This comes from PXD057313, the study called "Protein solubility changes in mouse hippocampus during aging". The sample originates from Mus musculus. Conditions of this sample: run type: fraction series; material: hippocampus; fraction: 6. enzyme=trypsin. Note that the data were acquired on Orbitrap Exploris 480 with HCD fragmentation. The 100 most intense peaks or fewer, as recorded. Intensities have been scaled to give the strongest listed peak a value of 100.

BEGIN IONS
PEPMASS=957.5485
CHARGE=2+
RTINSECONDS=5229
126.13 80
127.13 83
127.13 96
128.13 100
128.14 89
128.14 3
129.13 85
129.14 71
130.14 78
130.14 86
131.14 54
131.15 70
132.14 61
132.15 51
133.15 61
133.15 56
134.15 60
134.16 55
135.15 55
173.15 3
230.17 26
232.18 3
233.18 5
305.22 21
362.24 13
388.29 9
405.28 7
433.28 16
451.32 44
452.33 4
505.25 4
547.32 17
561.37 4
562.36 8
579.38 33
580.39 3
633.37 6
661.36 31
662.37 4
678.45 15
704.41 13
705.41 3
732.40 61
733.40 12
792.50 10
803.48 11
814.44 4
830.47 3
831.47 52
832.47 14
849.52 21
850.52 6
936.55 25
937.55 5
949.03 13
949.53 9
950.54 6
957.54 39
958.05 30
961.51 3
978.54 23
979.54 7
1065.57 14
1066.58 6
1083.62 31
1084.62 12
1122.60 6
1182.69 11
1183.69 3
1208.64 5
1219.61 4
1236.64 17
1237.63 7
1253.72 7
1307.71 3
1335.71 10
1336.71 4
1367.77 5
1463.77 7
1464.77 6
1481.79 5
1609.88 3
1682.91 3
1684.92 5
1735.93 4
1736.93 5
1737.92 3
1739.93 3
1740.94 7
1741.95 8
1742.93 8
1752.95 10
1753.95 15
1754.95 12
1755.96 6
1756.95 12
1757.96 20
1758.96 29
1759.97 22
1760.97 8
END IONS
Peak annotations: y1 (451.32), y2 (579.38), y3 (678.45), y4 (792.50), y5 (849.52), y6 (936.55), y7 (1083.62), y8 (1182.69), y9 (1253.72), y10 (1367.77), b1 (362.24), b2 (433.28), b3 (547.32), b4 (661.36), b5 (732.40), b6 (831.47), b7 (978.54), b8 (1065.57), b9 (1122.60), b10 (1236.64), b11 (1335.71), b12 (1463.77), y2-H2O (561.37), y2-NH3 (562.36), b6-NH3 (814.44), b7-NH3 (961.51), b10-NH3 (1219.61), a2 (405.28), a4 (633.37), a5 (704.41), a6 (803.48), a7 (950.54), a10 (1208.64), a11 (1307.71), precursor-NH3^2 (949.03), precursor^2 (957.54), intact tag (305.22), reporter (126.13), reporter (127.13), reporter (127.13), reporter (128.13), reporter (128.14), reporter (128.14), reporter (129.13), reporter (129.14), reporter (130.14), reporter (130.14), reporter (131.14), reporter (131.15), reporter (132.14), reporter (132.15), reporter (133.15), reporter (133.15), reporter (134.15), reporter (134.16), reporter (135.15), y1 M+1 (452.33), y2 M+1 (580.39), b4 M+1 (662.37), a5 M+1 (705.41), b5 M+1 (733.40), b6 M+1 (832.47), y5 M+1 (850.52), y6 M+1 (937.55), precursor-NH3^2 M+1 (949.53), precursor^2 M+1 (958.05), b7 M+1 (979.54), b8 M+1 (1066.58), y7 M+1 (1084.62), y8 M+1 (1183.69), b10 M+1 (1237.63), b11 M+1 (1336.71), b12 M+1 (1464.77)
Peptide call: (+304.21)-GANNAVFSGNVQK(+304.21) (99%)
Mods: a TMTpro tag on the N-terminus and a TMTpro tag on K13 | Chemical formula: C71[13C]14H138N20[15N]4O25 | Monoisotopic mass: 1913.0616 Da | Error: +10.9 ppm | Cleavages seen: 12 of 12 | Species: Mus musculus